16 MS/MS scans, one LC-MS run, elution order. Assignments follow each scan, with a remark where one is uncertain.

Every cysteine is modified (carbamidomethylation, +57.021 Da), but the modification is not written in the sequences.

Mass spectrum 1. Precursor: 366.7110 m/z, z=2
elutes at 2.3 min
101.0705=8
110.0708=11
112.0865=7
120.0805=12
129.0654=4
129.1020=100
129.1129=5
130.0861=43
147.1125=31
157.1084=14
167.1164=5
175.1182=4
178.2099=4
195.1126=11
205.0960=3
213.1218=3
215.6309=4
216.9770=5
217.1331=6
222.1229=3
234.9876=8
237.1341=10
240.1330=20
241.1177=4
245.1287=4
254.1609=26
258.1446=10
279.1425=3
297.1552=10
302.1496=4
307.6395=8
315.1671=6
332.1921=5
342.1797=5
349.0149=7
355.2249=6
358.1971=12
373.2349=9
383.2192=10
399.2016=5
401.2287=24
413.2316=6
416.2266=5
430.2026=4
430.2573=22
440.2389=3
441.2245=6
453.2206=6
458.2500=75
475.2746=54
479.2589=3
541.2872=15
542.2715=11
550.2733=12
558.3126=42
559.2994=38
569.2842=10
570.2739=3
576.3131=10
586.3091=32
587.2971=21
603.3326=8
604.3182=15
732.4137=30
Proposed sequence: none found

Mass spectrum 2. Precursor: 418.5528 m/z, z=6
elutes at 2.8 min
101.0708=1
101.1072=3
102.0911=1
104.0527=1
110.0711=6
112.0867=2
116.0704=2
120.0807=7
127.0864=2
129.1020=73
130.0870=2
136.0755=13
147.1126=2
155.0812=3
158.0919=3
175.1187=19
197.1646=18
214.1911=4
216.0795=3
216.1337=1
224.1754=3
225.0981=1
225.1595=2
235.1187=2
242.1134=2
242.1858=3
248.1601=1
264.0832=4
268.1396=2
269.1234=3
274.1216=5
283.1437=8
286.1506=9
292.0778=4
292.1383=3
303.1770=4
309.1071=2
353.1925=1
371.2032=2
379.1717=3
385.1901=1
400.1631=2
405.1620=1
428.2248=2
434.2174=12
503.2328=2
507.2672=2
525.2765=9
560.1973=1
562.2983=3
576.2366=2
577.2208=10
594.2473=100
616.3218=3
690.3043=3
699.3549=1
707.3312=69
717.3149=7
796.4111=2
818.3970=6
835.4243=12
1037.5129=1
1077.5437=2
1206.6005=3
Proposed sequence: no reliable match

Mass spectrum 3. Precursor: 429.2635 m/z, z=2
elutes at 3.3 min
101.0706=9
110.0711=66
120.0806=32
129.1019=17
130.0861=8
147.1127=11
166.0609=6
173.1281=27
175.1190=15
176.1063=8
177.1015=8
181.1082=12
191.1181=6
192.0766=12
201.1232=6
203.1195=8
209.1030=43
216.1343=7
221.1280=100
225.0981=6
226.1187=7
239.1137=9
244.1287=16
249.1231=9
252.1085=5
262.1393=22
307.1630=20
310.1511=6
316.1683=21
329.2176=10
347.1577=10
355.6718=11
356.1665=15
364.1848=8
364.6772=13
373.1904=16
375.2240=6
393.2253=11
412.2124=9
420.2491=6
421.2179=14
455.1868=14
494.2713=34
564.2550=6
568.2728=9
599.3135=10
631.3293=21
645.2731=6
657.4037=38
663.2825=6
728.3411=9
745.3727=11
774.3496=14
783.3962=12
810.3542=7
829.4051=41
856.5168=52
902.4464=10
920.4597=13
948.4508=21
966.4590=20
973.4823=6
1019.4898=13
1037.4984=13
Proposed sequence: unidentified

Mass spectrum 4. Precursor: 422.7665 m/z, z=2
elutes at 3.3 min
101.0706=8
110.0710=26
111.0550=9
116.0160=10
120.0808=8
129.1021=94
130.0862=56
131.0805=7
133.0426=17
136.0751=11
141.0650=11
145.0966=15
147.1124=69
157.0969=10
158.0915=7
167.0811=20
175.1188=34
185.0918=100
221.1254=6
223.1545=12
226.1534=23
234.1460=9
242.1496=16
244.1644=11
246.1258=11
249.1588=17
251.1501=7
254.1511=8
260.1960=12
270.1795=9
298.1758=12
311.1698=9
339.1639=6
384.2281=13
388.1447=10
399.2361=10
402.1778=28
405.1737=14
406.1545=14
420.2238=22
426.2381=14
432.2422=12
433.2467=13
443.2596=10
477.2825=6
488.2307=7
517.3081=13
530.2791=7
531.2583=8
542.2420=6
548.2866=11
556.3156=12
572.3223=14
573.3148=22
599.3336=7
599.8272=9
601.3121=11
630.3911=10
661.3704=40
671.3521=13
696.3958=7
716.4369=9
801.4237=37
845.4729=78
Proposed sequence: unidentified

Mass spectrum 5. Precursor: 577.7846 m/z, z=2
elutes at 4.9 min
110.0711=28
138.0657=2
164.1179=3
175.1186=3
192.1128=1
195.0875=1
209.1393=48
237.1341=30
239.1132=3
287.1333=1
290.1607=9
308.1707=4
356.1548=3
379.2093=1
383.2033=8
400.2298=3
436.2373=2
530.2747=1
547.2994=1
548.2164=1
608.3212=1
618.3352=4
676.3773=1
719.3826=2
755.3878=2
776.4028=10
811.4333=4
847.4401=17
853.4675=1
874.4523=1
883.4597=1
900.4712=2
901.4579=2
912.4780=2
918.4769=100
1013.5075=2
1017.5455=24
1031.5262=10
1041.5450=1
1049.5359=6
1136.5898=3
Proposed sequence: none found

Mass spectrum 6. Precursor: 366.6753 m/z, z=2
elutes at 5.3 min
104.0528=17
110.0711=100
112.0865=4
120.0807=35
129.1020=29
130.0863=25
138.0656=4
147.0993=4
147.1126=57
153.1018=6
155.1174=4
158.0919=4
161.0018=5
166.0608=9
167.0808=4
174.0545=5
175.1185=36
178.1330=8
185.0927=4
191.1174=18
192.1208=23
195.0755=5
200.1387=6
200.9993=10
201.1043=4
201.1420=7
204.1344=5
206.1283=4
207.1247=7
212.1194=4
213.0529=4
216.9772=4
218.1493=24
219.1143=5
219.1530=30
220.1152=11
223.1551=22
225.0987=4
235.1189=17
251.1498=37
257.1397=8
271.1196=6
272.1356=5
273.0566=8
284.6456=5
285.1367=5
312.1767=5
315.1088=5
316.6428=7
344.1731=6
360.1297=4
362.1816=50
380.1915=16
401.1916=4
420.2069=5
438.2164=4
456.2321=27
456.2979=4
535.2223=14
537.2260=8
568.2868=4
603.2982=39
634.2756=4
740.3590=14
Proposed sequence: no confident match

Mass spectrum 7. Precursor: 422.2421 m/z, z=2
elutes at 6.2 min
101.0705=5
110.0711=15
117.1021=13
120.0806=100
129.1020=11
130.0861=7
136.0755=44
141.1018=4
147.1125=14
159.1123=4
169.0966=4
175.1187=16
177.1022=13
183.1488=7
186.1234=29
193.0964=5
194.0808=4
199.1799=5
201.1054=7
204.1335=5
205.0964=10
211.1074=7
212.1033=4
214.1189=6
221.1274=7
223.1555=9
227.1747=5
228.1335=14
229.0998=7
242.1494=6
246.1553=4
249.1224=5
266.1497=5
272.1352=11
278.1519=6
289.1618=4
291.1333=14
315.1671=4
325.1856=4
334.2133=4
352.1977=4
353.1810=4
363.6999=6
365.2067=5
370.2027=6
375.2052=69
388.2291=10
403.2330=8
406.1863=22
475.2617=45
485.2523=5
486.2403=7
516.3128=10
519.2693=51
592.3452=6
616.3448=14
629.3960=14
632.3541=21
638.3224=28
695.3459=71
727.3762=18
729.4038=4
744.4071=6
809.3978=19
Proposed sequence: VQLQPMK
Posterior probability: 98%
Formula: C37H66N10O10S
Calculated monoisotopic mass: 842.4684 Da
Stretches of unproven order: L3-Q4
Assigned peaks:
y1	147.11
y2	278.15
y3	375.21
y5	616.34
y6	744.41
b2	228.13
y1-H2O	129.10
y1-NH3	130.09
y4-H2O	485.25
y4-NH3	486.24
y6-NH3	727.38
b2-NH3	211.11
Q immonium	101.07

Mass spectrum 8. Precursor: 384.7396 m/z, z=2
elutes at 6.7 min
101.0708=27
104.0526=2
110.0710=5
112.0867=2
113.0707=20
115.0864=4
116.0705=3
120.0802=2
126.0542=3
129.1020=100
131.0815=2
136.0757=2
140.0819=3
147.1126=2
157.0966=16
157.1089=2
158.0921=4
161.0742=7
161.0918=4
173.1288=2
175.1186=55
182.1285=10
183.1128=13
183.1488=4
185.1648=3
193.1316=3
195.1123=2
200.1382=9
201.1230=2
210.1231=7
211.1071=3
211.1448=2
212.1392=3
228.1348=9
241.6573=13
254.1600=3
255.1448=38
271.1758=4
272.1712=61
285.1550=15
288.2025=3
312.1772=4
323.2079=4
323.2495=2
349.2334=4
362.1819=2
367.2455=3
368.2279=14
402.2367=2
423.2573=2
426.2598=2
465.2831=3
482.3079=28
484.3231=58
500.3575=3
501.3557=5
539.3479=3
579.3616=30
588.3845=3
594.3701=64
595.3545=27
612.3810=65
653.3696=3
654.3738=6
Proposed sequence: GVQVLPR
Posterior probability: 40%
Assigned peaks:
y1	175.12
y2	272.17
y4	484.32
y5	612.38
b2	157.10
b3	285.16
y1-H2O	157.11
y1-NH3	158.09
y2-H2O	254.16
y2-NH3	255.14
y3-H2O	367.25
y3-NH3	368.23
y5-NH3	595.35
a2	129.10
internal LP-CO	183.15
internal VQ-CO	200.14
internal LP	211.14
internal VQ	228.13
Q immonium	101.07
R-NH3 immonium	112.09

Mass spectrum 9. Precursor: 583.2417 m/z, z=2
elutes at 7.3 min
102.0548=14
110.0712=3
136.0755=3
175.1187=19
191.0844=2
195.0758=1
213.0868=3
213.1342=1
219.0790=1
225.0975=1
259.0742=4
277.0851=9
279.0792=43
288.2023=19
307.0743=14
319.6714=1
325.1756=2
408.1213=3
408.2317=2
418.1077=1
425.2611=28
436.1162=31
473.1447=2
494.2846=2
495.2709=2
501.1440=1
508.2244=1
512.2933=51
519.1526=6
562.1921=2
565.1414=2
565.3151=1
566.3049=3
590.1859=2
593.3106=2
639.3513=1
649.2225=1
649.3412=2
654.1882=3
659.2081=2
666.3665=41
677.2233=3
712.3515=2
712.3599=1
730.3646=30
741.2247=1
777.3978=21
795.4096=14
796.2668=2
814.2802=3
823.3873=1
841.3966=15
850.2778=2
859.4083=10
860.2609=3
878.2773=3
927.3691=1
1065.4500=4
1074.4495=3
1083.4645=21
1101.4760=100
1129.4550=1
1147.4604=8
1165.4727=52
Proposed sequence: unknown

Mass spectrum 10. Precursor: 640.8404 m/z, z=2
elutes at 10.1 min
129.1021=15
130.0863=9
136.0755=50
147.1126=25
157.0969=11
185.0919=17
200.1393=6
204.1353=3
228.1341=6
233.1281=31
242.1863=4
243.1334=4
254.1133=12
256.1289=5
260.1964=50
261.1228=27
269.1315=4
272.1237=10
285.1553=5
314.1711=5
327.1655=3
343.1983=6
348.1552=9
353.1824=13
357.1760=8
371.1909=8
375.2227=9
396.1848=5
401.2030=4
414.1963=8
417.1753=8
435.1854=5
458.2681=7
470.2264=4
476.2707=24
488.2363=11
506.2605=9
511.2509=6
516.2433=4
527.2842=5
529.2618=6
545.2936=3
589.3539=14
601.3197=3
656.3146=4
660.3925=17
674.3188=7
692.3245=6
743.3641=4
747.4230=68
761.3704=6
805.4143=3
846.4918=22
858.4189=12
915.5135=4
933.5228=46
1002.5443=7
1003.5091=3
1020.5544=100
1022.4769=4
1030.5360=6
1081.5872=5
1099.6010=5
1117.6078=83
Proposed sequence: YPSSVSAITDIK
Posterior probability: 99%
Formula: C57H93N13O20
Calculated monoisotopic mass: 1279.6660 Da
Stretches of unproven order: none
Assigned peaks:
y1	147.11
y2	260.20
y3	375.22
y4	476.27
y5	589.35
y6	660.39
y7	747.42
y8	846.49
y9	933.52
y10	1020.55
y11	1117.61
b2	261.12
b3	348.16
b4	435.19
b7	692.32
b8	805.41
y1-H2O	129.10
y1-NH3	130.09
y2-H2O	242.19
y9-H2O	915.51
y10-H2O	1002.54
y11-H2O	1099.60
b4-H2O	417.18
b5-H2O	516.24
b7-H2O	674.32
a2	233.13
internal PS-CO	157.10
internal PS	185.09
internal PSS-H2O	254.11
internal PSS	272.12
internal PSSV	371.19
internal AITD	401.20
internal PSSVSA	529.26
Y immonium	136.08

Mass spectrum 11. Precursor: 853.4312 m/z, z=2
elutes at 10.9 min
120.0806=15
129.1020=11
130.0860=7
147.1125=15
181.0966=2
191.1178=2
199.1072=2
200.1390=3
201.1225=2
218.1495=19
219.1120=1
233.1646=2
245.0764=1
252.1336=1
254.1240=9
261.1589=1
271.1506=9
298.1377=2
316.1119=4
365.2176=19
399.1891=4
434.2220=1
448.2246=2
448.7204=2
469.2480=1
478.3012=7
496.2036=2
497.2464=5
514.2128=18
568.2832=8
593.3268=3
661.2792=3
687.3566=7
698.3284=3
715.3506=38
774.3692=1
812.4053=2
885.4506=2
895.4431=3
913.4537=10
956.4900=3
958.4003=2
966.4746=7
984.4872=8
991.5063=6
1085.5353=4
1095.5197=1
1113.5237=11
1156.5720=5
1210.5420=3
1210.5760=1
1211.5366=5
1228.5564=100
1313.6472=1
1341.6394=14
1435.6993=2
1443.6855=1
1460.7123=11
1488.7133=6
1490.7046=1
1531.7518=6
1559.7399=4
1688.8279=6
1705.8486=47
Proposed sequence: NRPEAFPTAEDIFAK
Posterior probability: 98%
Formula: C77H116N20O24
Calculated monoisotopic mass: 1704.8471 Da
Stretches of unproven order: N1-R2, P3-E4
Assigned peaks:
y1	147.11
y2	218.15
y3	365.22
y4	478.30
y5	593.33
y9	991.51
y13	1435.70
b2	271.15
b4	497.25
b5	568.28
b6	715.35
b7	812.41
b8	913.45
b9	984.49
b10	1113.52
b11	1228.56
b12	1341.64
b13	1488.71
b14	1559.74
y1-H2O	129.10
y1-NH3	130.09
y2-H2O	200.14
y2-NH3	201.12
b2-NH3	254.12
b6-NH3	698.33
b8-H2O	895.44
b8-H2O 2+	448.22
b8-NH3 2+	448.72
b9-H2O	966.47
b10-H2O	1095.52
b11-H2O	1210.54
b11-NH3	1211.54
a4	469.25
a6	687.36
a8	885.45
a9	956.49
a10	1085.54
a12	1313.65
a13	1460.71
a14	1531.75
precursor	1705.85
internal PT-H2O	181.10
internal AF-CO	191.12
internal PT	199.11
internal AF	219.11
internal IF-CO	233.16
internal ED	245.08
internal IF	261.16
internal PEA	298.14
internal AED	316.11
internal PTAE	399.19
internal PTAED	514.21
F immonium	120.08

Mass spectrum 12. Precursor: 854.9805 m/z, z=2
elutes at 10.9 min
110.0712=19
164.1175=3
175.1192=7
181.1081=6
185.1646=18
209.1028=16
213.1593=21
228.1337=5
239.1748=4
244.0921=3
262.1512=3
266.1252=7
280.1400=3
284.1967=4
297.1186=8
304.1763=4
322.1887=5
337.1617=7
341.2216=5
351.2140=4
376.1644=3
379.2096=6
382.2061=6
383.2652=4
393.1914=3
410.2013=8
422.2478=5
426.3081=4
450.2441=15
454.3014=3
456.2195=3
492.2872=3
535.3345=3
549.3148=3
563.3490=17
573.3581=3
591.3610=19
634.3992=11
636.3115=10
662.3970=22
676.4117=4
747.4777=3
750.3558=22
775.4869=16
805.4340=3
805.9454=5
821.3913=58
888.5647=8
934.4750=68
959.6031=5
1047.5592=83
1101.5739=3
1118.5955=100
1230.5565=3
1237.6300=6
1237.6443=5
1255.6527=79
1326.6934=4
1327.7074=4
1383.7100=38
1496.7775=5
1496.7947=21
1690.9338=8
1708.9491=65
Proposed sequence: VLLGAHALLANGSVMSR
Posterior probability: 99%
Formula: C74H129N23O21S
Calculated monoisotopic mass: 1707.9454 Da
Stretches of unproven order: V1-L2, G12-V14
Assigned peaks:
y1	175.12
y2	262.15
y3	393.19
y6	636.31
y7	750.36
y8	821.39
y9	934.48
y10	1047.56
y11	1118.60
y12	1255.65
y13	1326.69
y14	1383.71
y15	1496.79
b2	213.16
b4	383.27
b5	454.30
b6	591.36
b7	662.40
b8	775.49
b9	888.56
b10	959.60
y3-NH3	376.16
y11-NH3	1101.57
y12-H2O	1237.64
a2	185.16
a5	426.31
a7	634.40
precursor	1708.95
internal AH-CO	181.11
internal AH	209.10
internal GAH	266.13
internal AHA	280.14
internal LLG	284.20
internal HAL	322.19
internal GAHA	337.16
internal LGAH	379.21
H immonium	110.07
y13 isotope	1327.71

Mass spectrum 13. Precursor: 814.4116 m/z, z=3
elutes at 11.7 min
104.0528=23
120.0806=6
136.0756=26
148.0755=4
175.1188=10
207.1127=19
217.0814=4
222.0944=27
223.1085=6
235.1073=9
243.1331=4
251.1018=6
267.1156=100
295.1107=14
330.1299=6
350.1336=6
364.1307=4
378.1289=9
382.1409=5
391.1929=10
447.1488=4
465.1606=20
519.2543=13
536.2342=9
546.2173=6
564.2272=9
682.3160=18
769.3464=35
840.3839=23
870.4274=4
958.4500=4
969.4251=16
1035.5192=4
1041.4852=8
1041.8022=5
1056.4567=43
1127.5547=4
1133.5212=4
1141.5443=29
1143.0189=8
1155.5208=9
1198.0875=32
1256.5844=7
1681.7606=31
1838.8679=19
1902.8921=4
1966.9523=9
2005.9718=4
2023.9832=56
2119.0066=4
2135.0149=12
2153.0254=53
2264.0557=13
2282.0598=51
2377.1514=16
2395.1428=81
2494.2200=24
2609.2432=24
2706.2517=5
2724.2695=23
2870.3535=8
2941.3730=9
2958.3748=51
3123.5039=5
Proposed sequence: no peptide assigned
Seems to contain ions of: MYSFDDVLEEGKRPPTMTVSEASYQSER, 4+, precursor 813.88. Ions: y1 175.12, b2 295.11, b3 382.14, y3 391.19, y4 519.25, y5 682.32, y6 769.35, y7 840.38, y8 969.43, y9 1056.46, y10 1155.52, y16 1838.87, y18 2023.98, y19 2153.03, y20 2282.06, y21 2395.14, y22 2494.22, y23 2609.24, y24 2724.27, y26 2958.37

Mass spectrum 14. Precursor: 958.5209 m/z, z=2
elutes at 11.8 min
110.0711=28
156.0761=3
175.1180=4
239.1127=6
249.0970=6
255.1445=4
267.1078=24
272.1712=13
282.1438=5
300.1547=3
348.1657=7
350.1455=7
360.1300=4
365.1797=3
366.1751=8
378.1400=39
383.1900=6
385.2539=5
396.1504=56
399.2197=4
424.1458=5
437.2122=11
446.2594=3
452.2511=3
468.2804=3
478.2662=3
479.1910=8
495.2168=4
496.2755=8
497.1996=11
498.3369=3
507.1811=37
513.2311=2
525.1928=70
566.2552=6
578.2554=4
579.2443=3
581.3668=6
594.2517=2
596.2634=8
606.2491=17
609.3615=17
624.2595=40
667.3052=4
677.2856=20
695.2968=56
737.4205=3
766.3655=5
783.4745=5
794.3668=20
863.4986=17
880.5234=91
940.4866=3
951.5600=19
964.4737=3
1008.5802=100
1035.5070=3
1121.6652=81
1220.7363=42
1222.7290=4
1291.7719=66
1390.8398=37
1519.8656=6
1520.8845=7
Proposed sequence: unidentified

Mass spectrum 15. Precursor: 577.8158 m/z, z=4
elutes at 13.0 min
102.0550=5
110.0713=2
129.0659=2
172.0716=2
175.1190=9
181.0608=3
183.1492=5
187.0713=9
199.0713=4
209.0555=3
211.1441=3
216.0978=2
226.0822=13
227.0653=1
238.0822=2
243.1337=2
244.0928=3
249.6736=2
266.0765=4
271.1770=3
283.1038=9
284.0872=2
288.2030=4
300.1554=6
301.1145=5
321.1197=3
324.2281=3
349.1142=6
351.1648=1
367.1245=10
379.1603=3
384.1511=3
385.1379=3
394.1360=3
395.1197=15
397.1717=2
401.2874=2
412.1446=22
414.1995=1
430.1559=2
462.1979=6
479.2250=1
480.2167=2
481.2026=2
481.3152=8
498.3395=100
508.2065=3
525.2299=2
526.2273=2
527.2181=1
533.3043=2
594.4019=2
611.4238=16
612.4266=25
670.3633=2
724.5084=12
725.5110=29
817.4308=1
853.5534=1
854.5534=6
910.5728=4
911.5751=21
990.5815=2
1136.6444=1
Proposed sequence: no confident match
Seems to contain ions of: ENGELLPILR, 2+, precursor 577.33. Ions: y1 175.12, b2 244.09, y2 288.20, b3 301.11, y3 401.29, b4 430.16, y4 498.34, y5 611.42, y6 724.51, y7 853.55, y8 910.57

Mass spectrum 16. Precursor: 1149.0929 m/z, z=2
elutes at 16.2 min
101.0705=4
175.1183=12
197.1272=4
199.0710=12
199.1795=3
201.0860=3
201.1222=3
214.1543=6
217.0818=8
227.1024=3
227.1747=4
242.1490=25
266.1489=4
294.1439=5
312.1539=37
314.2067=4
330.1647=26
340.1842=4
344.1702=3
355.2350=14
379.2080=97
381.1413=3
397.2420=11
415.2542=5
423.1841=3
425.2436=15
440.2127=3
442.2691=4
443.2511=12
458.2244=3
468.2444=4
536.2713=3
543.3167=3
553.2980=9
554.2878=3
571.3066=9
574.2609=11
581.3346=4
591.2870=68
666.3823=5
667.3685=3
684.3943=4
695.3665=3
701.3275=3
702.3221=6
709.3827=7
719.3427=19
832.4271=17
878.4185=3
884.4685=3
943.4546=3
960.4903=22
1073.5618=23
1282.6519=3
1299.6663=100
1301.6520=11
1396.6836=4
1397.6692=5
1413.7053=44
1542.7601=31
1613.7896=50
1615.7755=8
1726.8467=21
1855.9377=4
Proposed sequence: ESLLQIAENPELQLQPDGFR
Posterior probability: 99%
Formula: C101H161N27O34
Calculated monoisotopic mass: 2296.1699 Da
Stretches of unproven order: E1-S2, P10-E11, P16-D17, G18-F19
Assigned peaks:
y1	175.12
y3	379.21
y5	591.29
y6	719.34
y7	832.43
y8	960.49
y9	1073.56
y11	1299.67
y12	1413.71
y13	1542.76
y14	1613.79
b2	217.08
b3	330.16
b4	443.25
b5	571.31
b6	684.39
b8	884.47
y5-NH3	574.26
y6-H2O	701.33
y6-NH3	702.32
y8-NH3	943.45
y11-NH3	1282.65
y12-NH3	1396.68
b2-H2O	199.07
b3-H2O	312.15
b4-H2O	425.24
b5-H2O	553.30
b5-NH3	554.29
b6-H2O	666.38
b6-NH3	667.37
a4	415.25
internal LL-CO	199.18
internal AE	201.09
internal SL	201.12
internal LQ-CO	214.15
internal PE	227.10
internal LL	227.17
internal LQ	242.15
internal SLL	314.21
internal PEL	340.18
internal LLQ	355.24
internal PELQ	468.24
internal PELQLQ	709.38
Q immonium	101.07

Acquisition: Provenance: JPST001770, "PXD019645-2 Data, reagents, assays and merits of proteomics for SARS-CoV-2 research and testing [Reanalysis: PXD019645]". Enzyme used for proteolysis: trypsin. Spectra from Orbitrap Fusion Lumos.